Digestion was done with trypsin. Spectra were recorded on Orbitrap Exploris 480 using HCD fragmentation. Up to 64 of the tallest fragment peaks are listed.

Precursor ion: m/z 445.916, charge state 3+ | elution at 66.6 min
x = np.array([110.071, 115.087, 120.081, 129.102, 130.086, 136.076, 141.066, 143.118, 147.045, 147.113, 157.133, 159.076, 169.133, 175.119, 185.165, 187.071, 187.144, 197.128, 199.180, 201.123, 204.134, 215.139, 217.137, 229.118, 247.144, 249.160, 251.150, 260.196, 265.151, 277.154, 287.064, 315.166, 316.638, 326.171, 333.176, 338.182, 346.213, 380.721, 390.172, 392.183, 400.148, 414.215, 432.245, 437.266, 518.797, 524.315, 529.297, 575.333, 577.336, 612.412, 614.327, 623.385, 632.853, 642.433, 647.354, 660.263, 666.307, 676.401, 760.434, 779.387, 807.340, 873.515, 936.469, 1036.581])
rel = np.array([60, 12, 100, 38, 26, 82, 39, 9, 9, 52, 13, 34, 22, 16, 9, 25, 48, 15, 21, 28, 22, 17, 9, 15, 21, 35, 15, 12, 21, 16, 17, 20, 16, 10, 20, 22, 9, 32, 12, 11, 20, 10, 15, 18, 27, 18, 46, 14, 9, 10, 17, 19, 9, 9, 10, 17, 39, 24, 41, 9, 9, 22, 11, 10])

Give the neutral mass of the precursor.
Neutral mass = 3 × (m/z − 1.00728) = 1334.726 Da.

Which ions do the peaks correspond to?
mz,ion
110.071,imm(H)
129.102,y_1-H2O
130.086,y_1-NH3
136.076,imm(Y)
147.113,y_1
159.076,a_2
187.071,b_2
260.196,y_2
338.182,internal HVT
380.721,y_6^2+
392.183,internal DLY
414.215,internal YIH
437.266,y_7^2+
518.797,y_8^2+
524.315,y_4
575.333,y_9^2+
623.385,y_5
632.853,y_10^2+
760.434,y_6
873.515,y_7
1036.581,y_8

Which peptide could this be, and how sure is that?
1. ADLYIHVTYIK (prob. 99%)
Apparently also in the isolation window: LC[Methylthio]HPYFPVEGK (3+, m/z 445.88): y_2 204.134, y_3 333.176, b_3 400.148, y_4 432.245, y_5 529.297, b_5 660.263